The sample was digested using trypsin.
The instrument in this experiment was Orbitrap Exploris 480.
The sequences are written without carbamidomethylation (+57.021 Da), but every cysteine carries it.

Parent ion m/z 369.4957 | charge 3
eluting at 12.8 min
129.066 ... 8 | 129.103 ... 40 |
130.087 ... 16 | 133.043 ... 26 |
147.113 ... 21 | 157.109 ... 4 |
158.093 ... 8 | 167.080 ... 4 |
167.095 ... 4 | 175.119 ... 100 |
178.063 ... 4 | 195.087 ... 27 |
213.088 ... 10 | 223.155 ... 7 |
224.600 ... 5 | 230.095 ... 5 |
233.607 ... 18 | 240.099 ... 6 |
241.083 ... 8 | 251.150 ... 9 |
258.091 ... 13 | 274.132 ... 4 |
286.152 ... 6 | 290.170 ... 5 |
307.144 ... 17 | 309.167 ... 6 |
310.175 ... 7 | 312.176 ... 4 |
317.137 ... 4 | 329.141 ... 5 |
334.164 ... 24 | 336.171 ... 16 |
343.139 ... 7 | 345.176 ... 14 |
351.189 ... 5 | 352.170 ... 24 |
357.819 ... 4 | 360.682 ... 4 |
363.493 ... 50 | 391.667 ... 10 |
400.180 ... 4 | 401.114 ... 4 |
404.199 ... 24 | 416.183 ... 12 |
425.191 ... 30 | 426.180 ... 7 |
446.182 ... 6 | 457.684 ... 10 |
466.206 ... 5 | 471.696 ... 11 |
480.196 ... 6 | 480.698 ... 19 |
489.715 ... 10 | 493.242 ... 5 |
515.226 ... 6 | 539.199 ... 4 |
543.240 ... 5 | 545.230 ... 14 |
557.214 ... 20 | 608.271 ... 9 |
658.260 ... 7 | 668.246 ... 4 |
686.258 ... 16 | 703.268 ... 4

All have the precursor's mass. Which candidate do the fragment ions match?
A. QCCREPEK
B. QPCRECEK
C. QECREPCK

Candidate C. How many b and y ions match? 2 for A, 2 for B and 6 for C.

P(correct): 99%
Marked peaks: {"y1-H2O+": 129.103, "y1-NH3+": 130.087, "immonium C(cam)": 133.043, "y1+": 147.113, "b2-H2O+": 240.099, "b2-NH3+": 241.083, "y2+": 307.144, "y5-H2O++": 336.171, "b5-H2O++": 343.139, "y5++": 345.176, "p-H2O+++": 363.493, "b6-H2O++": 391.667, "b3-NH3+": 401.114, "y3+": 404.199, "y6-H2O++": 416.183, "y6++": 425.191, "internal-ECR": 446.182, "y7++": 489.715, "y4-H2O+": 515.226, "internal-CREP": 543.240, "b4-NH3+": 557.214, "b5-NH3+": 686.258}